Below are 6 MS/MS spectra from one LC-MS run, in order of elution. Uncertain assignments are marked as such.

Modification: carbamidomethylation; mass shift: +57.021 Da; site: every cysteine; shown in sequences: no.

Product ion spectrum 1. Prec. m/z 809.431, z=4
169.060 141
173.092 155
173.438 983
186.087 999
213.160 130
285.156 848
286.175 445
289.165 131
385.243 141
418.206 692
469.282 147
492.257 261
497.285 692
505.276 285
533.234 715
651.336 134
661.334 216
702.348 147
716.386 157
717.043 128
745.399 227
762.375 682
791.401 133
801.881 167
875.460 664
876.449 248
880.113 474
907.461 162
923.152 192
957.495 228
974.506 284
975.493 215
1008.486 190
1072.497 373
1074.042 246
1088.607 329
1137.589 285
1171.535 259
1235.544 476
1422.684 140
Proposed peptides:
1. GQVLAKPGSIHPHTNFKGEVYVLTKDEGGR | 0.90
Ions assigned:
* 169.060 = b2-NH3
* 186.087 = b2
* 213.160 = internal VL
* 285.156 = b3
* 289.165 = y3
* 418.206 = y4
* 469.282 = b5
* 492.257 = internal PGSIH
* 533.234 = y5
* 661.334 = y6
* 762.375 = y7
* 875.460 = y8
* 880.113 = y24+++
* 957.495 = y9-NH3
* 1074.042 = y19++
* 1088.607 = b11
* 1137.589 = y10

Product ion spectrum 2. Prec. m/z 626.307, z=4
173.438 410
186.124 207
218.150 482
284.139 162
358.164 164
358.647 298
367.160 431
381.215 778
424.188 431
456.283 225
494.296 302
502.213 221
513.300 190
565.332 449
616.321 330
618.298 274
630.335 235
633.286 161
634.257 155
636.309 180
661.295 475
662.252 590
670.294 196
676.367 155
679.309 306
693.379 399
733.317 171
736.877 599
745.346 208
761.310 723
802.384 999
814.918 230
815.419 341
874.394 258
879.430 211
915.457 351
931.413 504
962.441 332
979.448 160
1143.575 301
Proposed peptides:
1. NSYHCVIGVSGGKDSTFQAIYAK | 0.99
Ions assigned:
* 218.150 = y2
* 381.215 = y3
* 494.296 = y4
* 502.213 = b4
* 565.332 = y5
* 676.367 = y6-NH3
* 693.379 = y6
* 736.877 = y14++
* 761.310 = b6
* 814.918 = y16++
* 815.419 = y16++ 13C
* 874.394 = b7
* 931.413 = b8
* 1143.575 = y10

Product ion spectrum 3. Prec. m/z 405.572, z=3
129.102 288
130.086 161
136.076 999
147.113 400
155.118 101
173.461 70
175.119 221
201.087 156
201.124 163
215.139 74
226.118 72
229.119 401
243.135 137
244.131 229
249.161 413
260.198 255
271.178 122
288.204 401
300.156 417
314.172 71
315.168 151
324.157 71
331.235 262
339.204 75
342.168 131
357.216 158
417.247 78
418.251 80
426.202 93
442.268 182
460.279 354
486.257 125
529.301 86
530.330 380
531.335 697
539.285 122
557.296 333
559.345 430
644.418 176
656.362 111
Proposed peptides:
1. KDIEAVVEALK | 0.99
Ions assigned:
* 129.102 = y1-H2O
* 130.086 = y1-NH3
* 147.113 = y1
* 226.118 = b2-H2O
* 244.131 = b2
* 260.198 = y2
* 300.156 = internal EAV
* 314.172 = internal IEA
* 331.235 = y3
* 339.204 = b3-H2O
* 357.216 = b3
* 442.268 = y4-H2O
* 460.279 = y4
* 486.257 = b4
* 529.301 = a5
* 539.285 = b5-H2O
* 557.296 = b5
* 559.345 = y5
* 656.362 = b6

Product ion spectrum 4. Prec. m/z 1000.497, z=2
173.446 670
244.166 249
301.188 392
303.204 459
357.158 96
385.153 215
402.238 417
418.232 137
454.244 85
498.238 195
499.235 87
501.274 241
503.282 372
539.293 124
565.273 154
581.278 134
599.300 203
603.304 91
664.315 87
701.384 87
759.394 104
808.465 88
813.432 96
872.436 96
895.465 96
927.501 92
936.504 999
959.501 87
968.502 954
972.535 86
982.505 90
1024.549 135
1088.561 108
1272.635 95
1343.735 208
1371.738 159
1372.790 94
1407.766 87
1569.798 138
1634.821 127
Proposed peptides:
1. GM[+15.9949]RIEGVLSEFTVM[+15.9949]DGVK | 0.90
Ions assigned:
* 303.204 = y3
* 418.232 = y4
* 501.274 = y5-CH4SO
* 565.273 = y5
* 603.304 = b5
* 759.394 = b7
* 959.501 = b9
* 968.502 = precursor-CH4SO++
* 1024.549 = b10-CH4SO
* 1088.561 = b10
* 1371.738 = b13-CH4SO

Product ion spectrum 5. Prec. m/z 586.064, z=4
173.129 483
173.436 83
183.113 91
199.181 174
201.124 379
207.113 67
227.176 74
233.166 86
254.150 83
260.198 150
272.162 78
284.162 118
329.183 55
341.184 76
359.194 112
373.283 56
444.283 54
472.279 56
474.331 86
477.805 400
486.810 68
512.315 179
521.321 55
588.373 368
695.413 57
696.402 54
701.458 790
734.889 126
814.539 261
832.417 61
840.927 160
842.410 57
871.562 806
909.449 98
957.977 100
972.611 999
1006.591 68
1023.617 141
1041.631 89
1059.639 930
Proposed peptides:
1. LLSLSFPDFRPLINNTNHDK | 0.60
Ions assigned:
* 199.181 = a2
* 227.176 = b2
* 734.889 = y12++
* 832.417 = y14-NH3++
* 840.927 = y14++
* 957.977 = y16++
Further peaks fit a co-eluting peptide: ISTGLLNTILK, 2+, precursor 586.87. Ions: b2 201.124, y2 260.198, b4 359.194, y3 373.283, b5 472.279, y4 474.331, y5 588.373, y6 701.458, y7 814.539, y8 871.562, y9 972.611, y10 1059.639

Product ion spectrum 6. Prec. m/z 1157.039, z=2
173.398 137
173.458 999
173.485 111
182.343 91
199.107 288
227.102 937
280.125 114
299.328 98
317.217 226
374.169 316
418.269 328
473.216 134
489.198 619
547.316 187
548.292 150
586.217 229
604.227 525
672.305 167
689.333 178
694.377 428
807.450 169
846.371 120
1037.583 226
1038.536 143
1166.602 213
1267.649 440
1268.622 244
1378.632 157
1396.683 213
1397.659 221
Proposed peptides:
1. EAPEFDDLETETEIFETGIK | 0.90
Ions assigned:
* 280.125 = b3-H2O
* 317.217 = y3
* 418.269 = y4
* 489.198 = internal PEFD
* 547.316 = y5
* 604.227 = internal PEFDD
* 694.377 = y6
* 807.450 = y7
* 1166.602 = y10
* 1267.649 = y11
* 1396.683 = y12

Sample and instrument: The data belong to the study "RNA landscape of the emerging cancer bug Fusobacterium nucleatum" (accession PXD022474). Biological source: Fusobacterium nucleatum subsp. nucleatum ATCC 23726. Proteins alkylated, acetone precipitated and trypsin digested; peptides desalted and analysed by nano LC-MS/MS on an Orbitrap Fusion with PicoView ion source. The sample: strain: ATCC 23726. The peptides come from proteins digested with trypsin. MS/MS on Orbitrap Fusion, fragmentation by HCD.